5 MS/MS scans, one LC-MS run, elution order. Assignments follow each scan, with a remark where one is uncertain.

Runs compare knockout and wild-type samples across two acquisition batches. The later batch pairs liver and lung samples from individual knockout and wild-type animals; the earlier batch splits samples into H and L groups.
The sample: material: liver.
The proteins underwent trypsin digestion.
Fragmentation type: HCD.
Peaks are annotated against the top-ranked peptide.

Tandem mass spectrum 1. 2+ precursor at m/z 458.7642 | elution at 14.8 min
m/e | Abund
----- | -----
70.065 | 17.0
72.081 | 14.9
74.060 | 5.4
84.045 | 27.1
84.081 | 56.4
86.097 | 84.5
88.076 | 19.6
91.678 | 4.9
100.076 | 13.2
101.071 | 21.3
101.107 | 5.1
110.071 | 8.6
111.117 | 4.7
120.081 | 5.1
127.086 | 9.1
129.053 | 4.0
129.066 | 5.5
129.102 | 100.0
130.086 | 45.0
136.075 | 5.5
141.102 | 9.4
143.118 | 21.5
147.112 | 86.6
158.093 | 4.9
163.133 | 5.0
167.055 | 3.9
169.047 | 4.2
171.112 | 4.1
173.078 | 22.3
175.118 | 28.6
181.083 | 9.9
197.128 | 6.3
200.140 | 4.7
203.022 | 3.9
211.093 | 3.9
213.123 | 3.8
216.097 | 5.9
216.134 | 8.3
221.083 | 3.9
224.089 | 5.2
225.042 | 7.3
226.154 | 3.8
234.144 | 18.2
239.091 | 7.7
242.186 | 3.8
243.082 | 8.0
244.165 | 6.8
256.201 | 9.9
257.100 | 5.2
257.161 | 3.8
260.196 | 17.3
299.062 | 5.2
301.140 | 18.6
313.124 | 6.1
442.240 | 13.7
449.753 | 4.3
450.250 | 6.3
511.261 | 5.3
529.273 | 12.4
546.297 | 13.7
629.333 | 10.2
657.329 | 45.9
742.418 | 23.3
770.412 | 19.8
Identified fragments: [(147.11, "y1 +K"), (260.20, "y2 +L"), (442.24, "b3 +[+57.0215]-RVE"), (529.27, "b4 +S"), (657.33, "b5 +Q"), (770.41, "b6 +L"), (129.10, "y1-H2O"), (130.09, "y1-NH3"), (242.19, "y2-H2O"), (511.26, "b4-H2O"), (629.33, "a5"), (742.42, "a6"), (449.75, "p-H2O(2+)"), (450.25, "p-NH3(2+)"), (72.08, "Imm-V"), (84.05, "Imm-E-H2O"), (84.08, "Imm-K-NH3"), (86.10, "Imm-L/I"), (101.07, "Imm-Q"), (101.11, "Imm-K")]
Likeliest peptide: [+57.0215]-RVESQLK
Estimated probability: 0.30

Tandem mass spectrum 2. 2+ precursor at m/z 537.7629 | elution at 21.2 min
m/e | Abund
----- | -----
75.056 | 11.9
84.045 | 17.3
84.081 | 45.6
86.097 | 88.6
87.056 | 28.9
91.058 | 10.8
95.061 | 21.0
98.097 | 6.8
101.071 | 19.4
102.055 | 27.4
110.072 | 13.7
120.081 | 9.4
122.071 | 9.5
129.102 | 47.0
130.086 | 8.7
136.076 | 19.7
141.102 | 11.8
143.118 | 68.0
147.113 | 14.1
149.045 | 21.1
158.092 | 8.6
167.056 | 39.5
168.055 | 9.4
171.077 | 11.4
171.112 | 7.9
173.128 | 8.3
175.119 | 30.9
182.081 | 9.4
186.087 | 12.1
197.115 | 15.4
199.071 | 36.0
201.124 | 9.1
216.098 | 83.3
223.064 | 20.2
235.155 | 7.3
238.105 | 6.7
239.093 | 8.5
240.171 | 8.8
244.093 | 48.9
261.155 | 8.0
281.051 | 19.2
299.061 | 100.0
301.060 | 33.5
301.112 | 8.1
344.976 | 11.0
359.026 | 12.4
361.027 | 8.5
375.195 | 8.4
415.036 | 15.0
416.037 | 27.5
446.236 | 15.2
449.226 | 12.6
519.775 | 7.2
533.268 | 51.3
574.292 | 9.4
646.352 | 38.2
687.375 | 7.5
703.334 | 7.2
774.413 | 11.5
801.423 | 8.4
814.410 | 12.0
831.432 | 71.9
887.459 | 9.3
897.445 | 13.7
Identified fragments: [(175.12, "y1 +R"), (375.20, "y3 +AE"), (446.24, "y4 +A"), (533.27, "y5 +S"), (646.35, "y6 +L"), (774.41, "y7 +Q"), (831.43, "y8 +G"), (244.09, "b2 +[+57.0215]-GE"), (301.11, "b3 +G"), (158.09, "y1-NH3"), (814.41, "y8-NH3"), (87.06, "a1"), (216.10, "a2"), (84.05, "Imm-E-H2O"), (86.10, "Imm-L/I"), (101.07, "Imm-Q"), (102.06, "Imm-E")]
Likeliest peptide: [+57.0215]-GEGQLSAAER
Estimated probability: 0.60
Alternative assignments: GE[+57.0215]GQLSAAER (prob. 0.10)

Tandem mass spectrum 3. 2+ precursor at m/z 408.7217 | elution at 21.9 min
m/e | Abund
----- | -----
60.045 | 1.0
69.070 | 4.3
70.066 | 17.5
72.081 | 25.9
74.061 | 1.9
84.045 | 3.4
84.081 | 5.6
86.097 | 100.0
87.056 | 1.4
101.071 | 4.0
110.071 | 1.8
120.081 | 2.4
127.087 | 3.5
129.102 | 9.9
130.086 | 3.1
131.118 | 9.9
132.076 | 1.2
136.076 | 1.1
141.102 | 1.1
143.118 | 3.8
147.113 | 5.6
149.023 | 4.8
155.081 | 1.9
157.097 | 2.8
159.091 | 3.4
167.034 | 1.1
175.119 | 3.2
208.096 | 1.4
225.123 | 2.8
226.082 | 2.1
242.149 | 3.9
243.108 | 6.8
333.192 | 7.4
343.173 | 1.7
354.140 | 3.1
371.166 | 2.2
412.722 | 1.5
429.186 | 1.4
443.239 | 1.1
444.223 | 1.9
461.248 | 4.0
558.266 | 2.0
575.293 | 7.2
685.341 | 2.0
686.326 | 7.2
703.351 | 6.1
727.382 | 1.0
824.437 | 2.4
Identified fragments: [(175.12, "y1 +R"), (333.19, "y3 +GT"), (461.25, "y4 +Q"), (575.29, "y5 +N"), (242.15, "b2 +[+57.0215]-AL"), (443.24, "y4-H2O"), (444.22, "y4-NH3"), (558.27, "y5-NH3"), (101.07, "a1"), (243.11, "NQ internal"), (74.06, "Imm-T"), (84.05, "Imm-Q-NH3"), (86.10, "Imm-L/I"), (87.06, "Imm-N")]
Likeliest peptide: [+57.0215]-ALNQGTR
Estimated probability: 0.55
Alternative assignments: IQHYAGK (prob. 0.05)

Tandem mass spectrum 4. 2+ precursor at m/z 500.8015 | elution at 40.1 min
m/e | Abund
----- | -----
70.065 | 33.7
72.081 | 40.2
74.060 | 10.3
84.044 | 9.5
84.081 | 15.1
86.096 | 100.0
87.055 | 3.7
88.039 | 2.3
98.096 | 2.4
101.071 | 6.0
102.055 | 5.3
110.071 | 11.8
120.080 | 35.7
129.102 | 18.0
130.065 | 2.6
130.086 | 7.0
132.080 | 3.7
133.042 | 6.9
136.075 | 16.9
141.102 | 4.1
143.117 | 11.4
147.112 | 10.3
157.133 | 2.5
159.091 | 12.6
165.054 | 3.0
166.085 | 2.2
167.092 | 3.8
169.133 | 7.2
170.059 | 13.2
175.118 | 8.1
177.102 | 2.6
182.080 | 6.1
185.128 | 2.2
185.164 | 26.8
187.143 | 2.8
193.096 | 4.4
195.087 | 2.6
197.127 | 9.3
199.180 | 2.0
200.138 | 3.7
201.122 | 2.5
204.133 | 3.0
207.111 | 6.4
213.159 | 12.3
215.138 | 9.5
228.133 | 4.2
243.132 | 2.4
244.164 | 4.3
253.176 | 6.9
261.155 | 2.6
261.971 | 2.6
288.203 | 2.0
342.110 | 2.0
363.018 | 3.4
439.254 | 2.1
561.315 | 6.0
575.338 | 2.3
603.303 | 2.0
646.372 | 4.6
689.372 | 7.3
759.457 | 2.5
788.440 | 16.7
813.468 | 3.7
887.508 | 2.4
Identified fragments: [(175.12, "y1 +R"), (288.20, "y2 +L"), (561.32, "y4 +C[+57.0215]L"), (689.37, "y5 +Q"), (788.44, "y6 +V"), (887.51, "y7 +V"), (213.16, "b2 +LV"), (185.16, "a2"), (72.08, "Imm-V"), (84.04, "Imm-Q-NH3"), (86.10, "Imm-L/I"), (101.07, "Imm-Q"), (133.04, "Imm-C(cam)")]
Likeliest peptide: LVVQC[+57.0215]LLR
Estimated probability: 0.85

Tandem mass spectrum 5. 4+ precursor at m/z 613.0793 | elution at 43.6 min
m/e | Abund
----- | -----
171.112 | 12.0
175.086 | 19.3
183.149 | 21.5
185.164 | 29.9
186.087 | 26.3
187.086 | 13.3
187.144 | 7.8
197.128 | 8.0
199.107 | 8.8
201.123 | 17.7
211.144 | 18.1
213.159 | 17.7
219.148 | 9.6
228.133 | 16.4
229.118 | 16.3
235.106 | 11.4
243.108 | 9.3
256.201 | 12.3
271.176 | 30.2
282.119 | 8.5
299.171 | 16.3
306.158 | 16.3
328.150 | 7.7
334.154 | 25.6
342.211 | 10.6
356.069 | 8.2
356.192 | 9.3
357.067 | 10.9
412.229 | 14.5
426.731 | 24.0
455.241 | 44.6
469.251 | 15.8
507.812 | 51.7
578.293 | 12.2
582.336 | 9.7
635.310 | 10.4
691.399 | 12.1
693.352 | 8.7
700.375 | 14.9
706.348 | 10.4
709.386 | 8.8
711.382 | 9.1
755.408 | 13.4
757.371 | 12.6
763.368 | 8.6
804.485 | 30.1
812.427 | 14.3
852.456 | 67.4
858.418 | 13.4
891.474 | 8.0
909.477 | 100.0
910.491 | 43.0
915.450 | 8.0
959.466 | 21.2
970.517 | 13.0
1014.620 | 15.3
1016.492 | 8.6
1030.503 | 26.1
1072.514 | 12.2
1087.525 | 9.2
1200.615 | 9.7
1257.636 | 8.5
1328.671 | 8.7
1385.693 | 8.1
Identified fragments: [(469.25, "y3 +H[+57.0215]QK"), (582.34, "y4 +I"), (711.38, "y5 +E"), (356.19, "y5(2+)"), (812.43, "y6 +T"), (909.48, "y7 +P"), (455.24, "y7(2+)"), (755.41, "y20(3+)"), (186.09, "b3 +AGG"), (299.17, "b4 +L"), (1328.67, "b14"), (891.47, "y7-H2O"), (271.18, "a4"), (228.13, "GGL internal"), (328.15, "PTE internal"), (635.31, "PTEIH[+57.0215] internal"), (763.37, "PTEIH[+57.0215]Q internal")]
Likeliest peptide: AGGLATTGDKDILDIVPTEIH[+57.0215]QK
Estimated probability: 0.40